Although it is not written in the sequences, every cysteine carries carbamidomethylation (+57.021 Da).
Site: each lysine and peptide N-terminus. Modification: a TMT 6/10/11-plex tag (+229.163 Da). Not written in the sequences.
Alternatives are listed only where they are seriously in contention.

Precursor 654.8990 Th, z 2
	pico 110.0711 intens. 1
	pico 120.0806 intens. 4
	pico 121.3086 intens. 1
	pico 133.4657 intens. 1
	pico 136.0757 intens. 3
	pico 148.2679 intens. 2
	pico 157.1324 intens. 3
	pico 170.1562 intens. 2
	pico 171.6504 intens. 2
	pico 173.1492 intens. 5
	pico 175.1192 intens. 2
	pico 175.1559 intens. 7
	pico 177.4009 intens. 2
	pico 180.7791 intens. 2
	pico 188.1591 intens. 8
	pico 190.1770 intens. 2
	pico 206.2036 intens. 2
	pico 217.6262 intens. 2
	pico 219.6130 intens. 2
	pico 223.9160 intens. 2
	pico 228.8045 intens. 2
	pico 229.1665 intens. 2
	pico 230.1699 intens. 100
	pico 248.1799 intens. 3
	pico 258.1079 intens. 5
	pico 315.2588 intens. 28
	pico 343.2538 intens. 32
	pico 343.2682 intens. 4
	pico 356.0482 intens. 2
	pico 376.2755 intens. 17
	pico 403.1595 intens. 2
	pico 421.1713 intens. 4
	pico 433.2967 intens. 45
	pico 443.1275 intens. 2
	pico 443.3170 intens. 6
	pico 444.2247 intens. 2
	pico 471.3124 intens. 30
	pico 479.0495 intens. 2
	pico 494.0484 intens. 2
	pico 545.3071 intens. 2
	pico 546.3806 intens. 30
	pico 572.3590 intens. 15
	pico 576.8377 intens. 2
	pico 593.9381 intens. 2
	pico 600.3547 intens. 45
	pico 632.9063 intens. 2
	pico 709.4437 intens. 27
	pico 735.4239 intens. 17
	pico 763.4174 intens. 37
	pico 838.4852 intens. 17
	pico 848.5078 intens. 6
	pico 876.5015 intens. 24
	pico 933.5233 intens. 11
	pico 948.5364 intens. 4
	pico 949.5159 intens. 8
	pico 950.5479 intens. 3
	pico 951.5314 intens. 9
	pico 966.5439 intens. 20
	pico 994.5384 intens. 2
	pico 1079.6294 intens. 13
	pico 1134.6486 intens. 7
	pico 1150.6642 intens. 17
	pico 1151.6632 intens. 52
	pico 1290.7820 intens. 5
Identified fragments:
mz,ion
376.2755,y1 +K
433.2967,y2 +G
546.3806,y3 +L
709.4437,y4 +Y
838.4852,y5 +E
966.5439,y6 +Q
343.2538,b1 +L
471.3124,b2 +Q
600.3547,b3 +E
763.4174,b4 +Y
876.5015,b5 +L
933.5233,b6 +G
948.5364,y6-H2O
949.5159,y6-NH3
315.2588,a1
443.3170,a2
572.3590,a3
735.4239,a4
848.5078,a5
258.1079,int QE
403.1595,int QEY-H2O
421.1713,int QEY
136.0757,immonium Y
230.1699,intact tag
Suggested sequence: LQEYLGK - 99%
Calculated monoisotopic mass: 1307.7855 Da | Intensity explained: 74% | Backbone bonds with an ion: 6 of 6 | Protein: La-related protein 1 (Larp1, Q6ZQ58) | Location: 988-994 | Organism: Mus musculus | Observed mass: 1307.783 Da | Order taken from the database: none

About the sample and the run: Species of origin: Mus musculus. Experimental condition: strain: C57BL/6J; genotype: wild type. The sample was digested using trypsin. These spectra were measured on Orbitrap Fusion Lumos.